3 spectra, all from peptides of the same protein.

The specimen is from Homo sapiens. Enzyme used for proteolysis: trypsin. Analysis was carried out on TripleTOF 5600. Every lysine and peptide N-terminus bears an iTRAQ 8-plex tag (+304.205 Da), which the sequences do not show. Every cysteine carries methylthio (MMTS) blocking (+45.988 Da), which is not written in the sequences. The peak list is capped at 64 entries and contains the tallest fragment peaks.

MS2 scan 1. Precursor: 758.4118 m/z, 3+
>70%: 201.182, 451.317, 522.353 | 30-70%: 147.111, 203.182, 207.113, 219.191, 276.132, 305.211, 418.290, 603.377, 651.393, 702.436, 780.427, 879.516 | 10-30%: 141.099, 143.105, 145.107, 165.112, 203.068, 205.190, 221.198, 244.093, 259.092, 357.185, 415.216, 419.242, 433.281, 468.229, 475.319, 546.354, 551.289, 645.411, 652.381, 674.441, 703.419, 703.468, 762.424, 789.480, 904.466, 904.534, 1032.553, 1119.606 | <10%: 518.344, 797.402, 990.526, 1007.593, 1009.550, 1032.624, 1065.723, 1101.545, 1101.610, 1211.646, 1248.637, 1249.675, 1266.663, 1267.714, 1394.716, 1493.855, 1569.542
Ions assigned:
  451.317 y(1)+
  522.353 y(2)+
  651.393 y(3)+
  780.427 y(4)+
  879.516 y(5)+
  418.290 b(1)+
  546.354 b(2)+
  603.377 b(3)+
  702.436 b(4)+
  789.480 b(5)+
  1032.553 b(7)+
  1119.606 b(8)+
  1266.663 b(9)+
  1394.716 b(10)+
  762.424 y(4)-H2O+
  990.526 y(6)-NH3+
  1248.637 b(9)-H2O+
  203.068 internal-SD
  244.093 internal-DQ
  259.092 internal-EE
  276.132 internal-FQ
  305.211 intact tag
Matches:
- LQGVSDQSFQVEEAK (prob. 0.99)

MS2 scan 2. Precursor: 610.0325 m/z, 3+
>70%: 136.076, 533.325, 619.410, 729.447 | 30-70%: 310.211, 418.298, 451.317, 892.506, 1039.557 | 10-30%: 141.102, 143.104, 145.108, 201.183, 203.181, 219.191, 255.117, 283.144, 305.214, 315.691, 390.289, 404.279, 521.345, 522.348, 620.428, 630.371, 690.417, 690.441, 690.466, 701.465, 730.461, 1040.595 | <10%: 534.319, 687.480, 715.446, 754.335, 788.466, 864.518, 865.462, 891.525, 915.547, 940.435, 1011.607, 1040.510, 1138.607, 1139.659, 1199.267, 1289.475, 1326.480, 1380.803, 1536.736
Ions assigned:
  451.317 y(1)+
  522.348 y(2)+
  619.410 y(3)+
  310.211 y(3)++
  690.441 y(4)+
  418.298 b(1)+
  533.325 b(2)+
  630.371 b(3)+
  729.447 b(4)+
  892.506 b(5)+
  1039.557 b(6)+
  864.518 a(5)+
  136.076 imm Y
  305.214 intact tag
Matches:
- LDPVYFVAPAK (prob. 0.99)

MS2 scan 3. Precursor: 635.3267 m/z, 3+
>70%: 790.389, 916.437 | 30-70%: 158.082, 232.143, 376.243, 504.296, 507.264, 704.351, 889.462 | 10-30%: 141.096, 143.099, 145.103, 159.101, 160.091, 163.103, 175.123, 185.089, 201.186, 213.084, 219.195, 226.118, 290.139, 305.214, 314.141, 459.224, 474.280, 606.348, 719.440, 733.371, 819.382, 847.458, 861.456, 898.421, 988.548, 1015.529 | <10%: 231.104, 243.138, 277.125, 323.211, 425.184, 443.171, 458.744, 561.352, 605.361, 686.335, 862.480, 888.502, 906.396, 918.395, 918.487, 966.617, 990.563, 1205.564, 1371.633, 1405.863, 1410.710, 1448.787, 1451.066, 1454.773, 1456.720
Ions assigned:
  232.143 y(2)+
  704.351 y(6)+
  819.382 y(7)+
  916.437 y(8)+
  376.243 b(1)+
  504.296 b(2)+
  733.371 b(5)+
  790.389 b(6)+
  889.462 b(7)+
  988.548 b(8)+
  686.335 y(6)-H2O+
  898.421 y(8)-H2O+
  185.089 internal-PD-CO
  213.084 internal-PD
  443.171 internal-PDTE
Matches:
- AQGGDGVVPDTELEGR (prob. 0.99)

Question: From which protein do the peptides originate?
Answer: Laminin subunit gamma-2 (LAMC2, Q13753).

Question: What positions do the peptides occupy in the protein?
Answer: LDPVYFVAPAK (246-256), AQGGDGVVPDTELEGR (637-652), LQGVSDQSFQVEEAK (858-872).

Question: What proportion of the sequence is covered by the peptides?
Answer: The protein has 1193 residues and they cover 42 of them (4%).